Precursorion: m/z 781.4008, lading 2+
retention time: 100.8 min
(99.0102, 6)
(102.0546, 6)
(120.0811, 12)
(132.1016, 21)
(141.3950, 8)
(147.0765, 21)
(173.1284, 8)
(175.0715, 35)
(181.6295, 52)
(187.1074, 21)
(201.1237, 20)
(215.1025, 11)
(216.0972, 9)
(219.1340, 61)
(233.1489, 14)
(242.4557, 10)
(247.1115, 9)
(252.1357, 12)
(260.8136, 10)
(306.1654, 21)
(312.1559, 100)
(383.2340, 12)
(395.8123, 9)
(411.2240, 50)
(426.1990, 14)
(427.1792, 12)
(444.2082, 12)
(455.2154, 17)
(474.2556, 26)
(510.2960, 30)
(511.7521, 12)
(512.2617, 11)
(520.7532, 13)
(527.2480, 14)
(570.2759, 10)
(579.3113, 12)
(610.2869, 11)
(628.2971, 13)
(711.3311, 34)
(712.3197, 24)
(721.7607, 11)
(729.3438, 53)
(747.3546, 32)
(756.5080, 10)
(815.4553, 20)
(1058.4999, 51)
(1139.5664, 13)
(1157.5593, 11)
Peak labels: 102.0546 is E immonium | 132.1016 is y1+ | 201.1237 is y2-H2O+ | 216.0972 is b2+ | 219.1340 is y2+ | 306.1654 is y3+ | 312.1559 is int. PVD | 411.2240 is int. PVDV | 426.1990 is b4-H2O+ | 427.1792 is b4-NH3+ | 444.2082 is b4+ | 527.2480 is b5-H2O+ | 628.2971 is b6-H2O+ | 729.3438 is b7-H2O+ | 747.3546 is b7+ | 815.4553 is y8+ | 1058.4999 is b10+ | 1139.5664 is b11-H2O+ | 1157.5593 is b11+
Rank 1: QSVETTTPVDVVSSL
Probability correct: 99%
Alternative assignments: -
Modified residues: none; Monoisotopic mass: 1560.7883 Da; Mass error: -0.8 ppm; Share of listed intensity explained: 53%; Bond coverage: 8 of 14; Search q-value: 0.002; Precursor neutral mass: 1560.787 Da

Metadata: The biological source of the sample is Arabidopsis thaliana. Sample details: genotype: DCS1 overexpression (YFP tag); treatment: immunoprecipitation bait DCS1 (YFP tag). The digesting enzyme was trypsin. Data were collected with HCD fragmentation on Orbitrap Fusion.